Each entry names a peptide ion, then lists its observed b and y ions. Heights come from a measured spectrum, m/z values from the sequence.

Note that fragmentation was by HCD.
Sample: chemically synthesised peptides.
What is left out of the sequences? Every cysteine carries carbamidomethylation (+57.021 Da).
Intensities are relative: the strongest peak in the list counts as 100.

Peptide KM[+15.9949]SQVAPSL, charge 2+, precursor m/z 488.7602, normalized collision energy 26
132.102 <21> <y1>; 219.134 <9> <y2>; 295.652 <4> <b5 2+>; 316.187 <95> <y3>; 331.171 <9> <b6 2+>;
379.697 <8> <b7 2+>; 387.224 <14> <y4>; 423.213 <6> <b8 2+>; 590.297 <23> <b5>; 661.334 <100> <b6>;
701.383 <6> <y7>; 845.419 <19> <b8>

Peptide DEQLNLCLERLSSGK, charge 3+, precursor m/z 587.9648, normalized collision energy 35
147.113 <34> <y1>; 204.134 <27> <y2>; 245.077 <87> <b2>; 291.166 <25> <y3>; 324.195 <5> <y6 2+>;
373.135 <42> <b3>; 378.198 <19> <y4>; 388.717 <9> <y7 2+>; 445.259 <21> <y8 2+>; 486.219 <4> <b4>;
491.282 <8> <y5>; 525.274 <67> <y9 2+>; 581.816 <58> <y10 2+>; 638.838 <100> <y11 2+>; 647.383 <15> <y6>;
695.380 <80> <y12 2+>; 759.409 <28> <y13 2+>; 776.426 <21> <y7>; 889.510 <25> <y8>; 1049.541 <40> <y9>;
1162.625 <12> <y10>; 1276.668 <7> <y11>

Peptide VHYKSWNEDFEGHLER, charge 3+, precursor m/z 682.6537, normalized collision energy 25
175.119 <4> <y1>; 237.135 <42> <b2>; 304.162 <4> <y2>; 306.167 <4> <y5 2+>; 400.198 <12> <b3>;
417.246 <4> <y3>; 444.222 <15> <y7 2+>; 501.736 <4> <y8 2+>; 554.305 <3> <y4>; 580.262 <13> <b9 2+>;
611.326 <16> <y5>; 623.278 <4> <y10 2+>; 718.318 <4> <b11 2+>; 740.369 <14> <y6>; 759.834 <22> <y12 2+>;
823.882 <19> <y13 2+>; 887.437 <14> <y7>; 905.413 <100> <y14 2+>; 1002.464 <13> <y8>; 1131.506 <3> <y9>;
1159.517 <5> <b9>

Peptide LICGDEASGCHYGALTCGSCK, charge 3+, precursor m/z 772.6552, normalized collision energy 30
147.113 <55> <y1>; 227.175 <100> <b2>; 307.143 <45> <y2>; 387.206 <29> <b3>; 394.175 <14> <y3>;
451.197 <46> <y4>; 611.228 <38> <y5>; 627.274 <10> <y11 2+>; 707.289 <10> <y12 2+>; 712.275 <48> <y6>;
735.800 <19> <y13 2+>; 779.316 <37> <y14 2+>; 814.834 <21> <y15 2+>; 825.359 <30> <y7>; 879.356 <21> <y16 2+>;
896.396 <12> <y8>; 936.869 <19> <y17 2+>; 953.418 <67> <y9>; 965.380 <57> <y18 2+>; 1045.395 <86> <y19 2+>;
1116.481 <39> <y10>; 1253.540 <15> <y11>; 1470.592 <10> <y13>

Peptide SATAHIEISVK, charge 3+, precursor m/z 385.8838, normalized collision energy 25
147.113 <25> <y1>; 159.076 <34> <b2>; 234.614 <1> <b5 2+>; 246.181 <5> <y2>; 260.124 <1> <b3>;
331.161 <1> <b4>; 333.213 <8> <y3>; 344.716 <1> <y6 2+>; 412.219 <1> <b8 2+>; 413.245 <88> <y7 2+>;
446.297 <10> <y4>; 448.764 <26> <y8 2+>; 468.220 <2> <b5>; 499.287 <100> <y9 2+>; 534.806 <35> <y10 2+>;
575.340 <19> <y5>; 581.304 <1> <b6>; 688.424 <27> <y6>; 710.347 <1> <b7>; 823.431 <2> <b8>;
825.483 <11> <y7>; 896.520 <2> <y8>; 910.463 <1> <b9>

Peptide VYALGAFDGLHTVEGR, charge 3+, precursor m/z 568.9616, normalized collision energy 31
175.119 <8> <y1>; 181.095 <2> <y3 2+>; 232.140 <17> <y2>; 263.139 <60> <b2>; 334.176 <45> <b3>;
349.683 <6> <y6 2+>; 361.183 <9> <y3>; 434.735 <15> <y8 2+>; 460.251 <10> <y4>; 492.249 <11> <y9 2+>;
561.299 <20> <y5>; 565.783 <29> <y10 2+>; 601.302 <17> <y11 2+>; 629.812 <100> <y12 2+>; 686.354 <54> <y13 2+>;
698.358 <33> <y6>; 721.873 <75> <y14 2+>; 803.405 <15> <y15 2+>; 811.442 <3> <y7>; 868.464 <23> <y8>;
983.490 <20> <y9>; 1130.559 <10> <y10>; 1258.617 <7> <y12>

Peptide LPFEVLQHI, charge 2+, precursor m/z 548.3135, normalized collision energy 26
132.102 <1> <y1>; 211.144 <10> <b2>; 269.161 <10> <y2>; 358.213 <2> <b3>; 397.219 <3> <y3>;
443.245 <5> <y7 2+>; 482.766 <14> <b8 2+>; 487.255 <4> <b4>; 491.771 <100> <y8 2+>; 510.303 <8> <y4>;
586.324 <5> <b5>; 609.372 <11> <y5>; 699.408 <2> <b6>; 738.414 <12> <y6>; 827.466 <7> <b7>;
885.483 <24> <y7>; 964.525 <2> <b8>; 982.536 <8> <y8>

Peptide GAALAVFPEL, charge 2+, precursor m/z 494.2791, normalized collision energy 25
129.066 <10> <b2>; 132.102 <62> <y1>; 200.103 <32> <b3>; 313.187 <12> <b4>; 358.197 <100> <y3>;
384.224 <32> <b5>; 483.293 <53> <b6>; 505.266 <99> <y4>; 630.361 <19> <b7>; 675.371 <13> <y6>;
856.456 <9> <b9>

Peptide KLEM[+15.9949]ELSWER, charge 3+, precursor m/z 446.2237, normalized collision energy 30
175.119 <17> <y1>; 242.186 <5> <b2>; 245.624 <2> <y3 2+>; 259.636 <2> <b4 2+>; 289.140 <3> <y4 2+>;
304.162 <14> <y2>; 324.157 <4> <b5 2+>; 371.229 <8> <b3>; 424.215 <1> <b7 2+>; 490.241 <28> <y3>;
518.264 <11> <b4>; 577.273 <100> <y4>; 647.307 <35> <b5>; 690.357 <6> <y5>; 760.391 <3> <b6>;
847.423 <1> <b7>

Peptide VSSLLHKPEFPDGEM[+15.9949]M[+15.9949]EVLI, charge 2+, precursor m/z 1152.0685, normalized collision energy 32
132.102 <1> <y1>; 187.108 <5> <b2>; 245.186 <8> <y2>; 274.140 <8> <b3>; 387.224 <14> <b4>;
500.308 <14> <b5>; 637.367 <71> <b6>; 675.856 <4> <b12 2+>; 765.462 <100> <b7>; 768.888 <16> <b14 2+>;
833.889 <5> <y14 2+>; 842.406 <25> <b15 2+>; 862.515 <5> <b8>; 915.924 <18> <b16 2+>; 980.445 <54> <b17 2+>;
991.557 <17> <b9>; 1029.979 <17> <b18 2+>; 1086.521 <5> <b19 2+>; 1102.534 <3> <y19 2+>; 1138.625 <52> <b10>;
1165.512 <6> <y10>; 1235.678 <5> <b11>; 1350.705 <25> <b12>; 1536.769 <16> <b14>; 1666.770 <2> <y14>;
1683.805 <6> <b15>